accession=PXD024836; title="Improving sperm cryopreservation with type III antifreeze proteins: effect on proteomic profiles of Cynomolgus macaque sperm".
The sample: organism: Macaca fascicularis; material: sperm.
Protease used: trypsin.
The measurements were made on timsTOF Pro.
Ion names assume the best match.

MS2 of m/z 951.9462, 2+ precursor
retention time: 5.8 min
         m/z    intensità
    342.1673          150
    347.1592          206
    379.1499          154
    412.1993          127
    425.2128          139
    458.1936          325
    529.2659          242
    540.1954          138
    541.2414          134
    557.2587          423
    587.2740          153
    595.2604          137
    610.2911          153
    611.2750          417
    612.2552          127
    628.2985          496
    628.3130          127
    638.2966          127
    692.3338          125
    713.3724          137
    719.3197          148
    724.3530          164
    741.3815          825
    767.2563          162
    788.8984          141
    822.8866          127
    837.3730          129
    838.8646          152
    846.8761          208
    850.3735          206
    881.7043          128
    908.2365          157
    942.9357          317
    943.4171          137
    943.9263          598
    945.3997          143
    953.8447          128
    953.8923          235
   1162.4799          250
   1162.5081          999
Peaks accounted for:
mz,ion
850.3735,y7
1162.5081,y10 +PSQ
638.2966,y11++ +I
458.1936,b4
557.2587,b5 +V
628.2985,b6 +A
741.3815,b7 +I
610.2911,b6-H2O
611.2750,b6-NH3
724.3530,b7-NH3
529.2659,a5
942.9357,precursor-H2O++
943.4171,precursor-NH3++
Assignment: SQNQVAIPSQDQEHGHK (confidence 90%)
Mods: none
Formula: C78H123N27O29
Precursor mass error: -10.6 ppm
Intensity explained: 51%
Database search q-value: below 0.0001